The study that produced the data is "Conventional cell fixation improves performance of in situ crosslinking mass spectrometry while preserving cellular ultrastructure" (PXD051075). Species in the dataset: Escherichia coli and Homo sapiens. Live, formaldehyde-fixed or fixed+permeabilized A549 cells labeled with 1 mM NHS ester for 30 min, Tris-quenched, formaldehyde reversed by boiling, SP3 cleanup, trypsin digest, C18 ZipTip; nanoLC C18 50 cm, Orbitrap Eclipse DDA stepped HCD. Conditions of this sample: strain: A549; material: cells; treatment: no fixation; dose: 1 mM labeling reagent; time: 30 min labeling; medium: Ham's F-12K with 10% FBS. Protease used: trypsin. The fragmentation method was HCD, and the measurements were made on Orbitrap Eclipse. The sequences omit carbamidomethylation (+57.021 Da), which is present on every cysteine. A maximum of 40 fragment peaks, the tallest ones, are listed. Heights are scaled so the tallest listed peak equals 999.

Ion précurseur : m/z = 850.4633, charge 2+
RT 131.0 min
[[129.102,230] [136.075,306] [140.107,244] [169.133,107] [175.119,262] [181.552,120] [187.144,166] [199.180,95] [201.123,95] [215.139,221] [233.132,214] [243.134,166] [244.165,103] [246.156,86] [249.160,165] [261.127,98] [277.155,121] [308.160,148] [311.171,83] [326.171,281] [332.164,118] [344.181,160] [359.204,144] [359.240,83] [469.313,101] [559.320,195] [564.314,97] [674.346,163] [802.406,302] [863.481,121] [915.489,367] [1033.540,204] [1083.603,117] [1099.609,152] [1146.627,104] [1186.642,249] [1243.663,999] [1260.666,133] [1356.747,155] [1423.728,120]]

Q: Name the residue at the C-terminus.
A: Arginine, R.

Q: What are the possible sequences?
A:
- ELTIGSK[+56.0262]LQDAEIAR [90%]

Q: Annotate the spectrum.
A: y1 175.119, a2 215.139, b2 243.134, y2 246.156, b3-H2O 326.171, b3 344.181, y3 359.240, y5 559.320, y6 674.346, y7 802.406, y8 915.489, y9 1099.609, y10 1186.642, y11 1243.663, y12 1356.747

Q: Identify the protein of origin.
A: Protein S100-A6 (S100A6, P06703, Homo sapiens), residues 41 to 55.

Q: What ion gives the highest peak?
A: m/z 1243.663 represents y11, namely the last 11 residues (GSKLQDAEIAR), charge 1+.

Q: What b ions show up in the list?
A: b2 and b3.

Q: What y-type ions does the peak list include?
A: y1, y2, y3, y5, y6, y7, y8, y9, y10, y11 and y12.